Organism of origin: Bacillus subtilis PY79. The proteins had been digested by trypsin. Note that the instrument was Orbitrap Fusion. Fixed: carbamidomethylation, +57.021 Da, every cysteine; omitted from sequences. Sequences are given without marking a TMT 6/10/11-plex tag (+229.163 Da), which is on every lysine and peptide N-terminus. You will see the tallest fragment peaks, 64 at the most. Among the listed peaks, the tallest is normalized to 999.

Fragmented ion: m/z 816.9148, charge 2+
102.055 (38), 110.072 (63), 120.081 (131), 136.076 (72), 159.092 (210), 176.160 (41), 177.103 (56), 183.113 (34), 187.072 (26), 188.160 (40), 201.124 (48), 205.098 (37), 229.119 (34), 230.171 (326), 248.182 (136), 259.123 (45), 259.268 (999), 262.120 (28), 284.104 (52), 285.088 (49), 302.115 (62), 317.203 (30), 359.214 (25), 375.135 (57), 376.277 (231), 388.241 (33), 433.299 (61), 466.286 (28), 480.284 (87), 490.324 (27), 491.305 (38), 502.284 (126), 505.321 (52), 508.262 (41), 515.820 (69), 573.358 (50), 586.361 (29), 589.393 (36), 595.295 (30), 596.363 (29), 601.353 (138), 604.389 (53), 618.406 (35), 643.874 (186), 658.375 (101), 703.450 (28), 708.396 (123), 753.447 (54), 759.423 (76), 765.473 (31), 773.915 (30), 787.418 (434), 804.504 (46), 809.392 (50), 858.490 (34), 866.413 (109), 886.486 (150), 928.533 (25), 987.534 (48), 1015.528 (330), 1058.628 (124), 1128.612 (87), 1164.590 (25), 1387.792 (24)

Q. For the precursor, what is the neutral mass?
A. From (m/z − 1.00728) × 2 we get 1631.815 Da.

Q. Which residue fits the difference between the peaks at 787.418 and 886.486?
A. Spacing 99.068 -> valine (V), residue mass 99.068.

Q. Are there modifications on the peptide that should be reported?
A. Modifications to report: none.

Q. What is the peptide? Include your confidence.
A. SANVGEVELWNW (99%)

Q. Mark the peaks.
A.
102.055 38 immonium E
110.072 63 ?
120.081 131 ?
136.076 72 ?
159.092 210 immonium W
176.160 41 ?
177.103 56 ?
183.113 34 ?
187.072 26 ?
188.160 40 ?
201.124 48 ?
205.098 37 y1
229.119 34 ?
230.171 326 cleaved tag
248.182 136 ?
259.123 45 ?
259.268 999 ?
262.120 28 ?
284.104 52 ?
285.088 49 ?
302.115 62 y2-NH3
317.203 30 b1
359.214 25 ?
375.135 57 ?
376.277 231 ?
388.241 33 b2
433.299 61 ?
466.286 28 ?
480.284 87 ?
490.324 27 ?
491.305 38 ?
502.284 126 b3
505.321 52 ?
508.262 41 ?
515.820 69 ?
573.358 50 a4
586.361 29 ?
589.393 36 ?
595.295 30 ?
596.363 29 ?
601.353 138 b4
604.389 53 ?
618.406 35 ?
643.874 186 ?
658.375 101 b5
703.450 28 ?
708.396 123 ?
753.447 54 ?
759.423 76 a6
765.473 31 ?
773.915 30 ?
787.418 434 b6
804.504 46 ?
809.392 50 ?
858.490 34 a7
866.413 109 ?
886.486 150 b7
928.533 25 ?
987.534 48 a8
1015.528 330 b8
1058.628 124 ?
1128.612 87 b9
1164.590 25 ?
1387.792 24 ?

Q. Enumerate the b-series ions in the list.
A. b1, b2, b3, b4, b5, b6, b7, b8 and b9.

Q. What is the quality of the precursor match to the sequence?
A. Compared with the calculated m/z (816.9146), the error amounts to +0.2 ppm.

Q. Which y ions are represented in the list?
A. y1.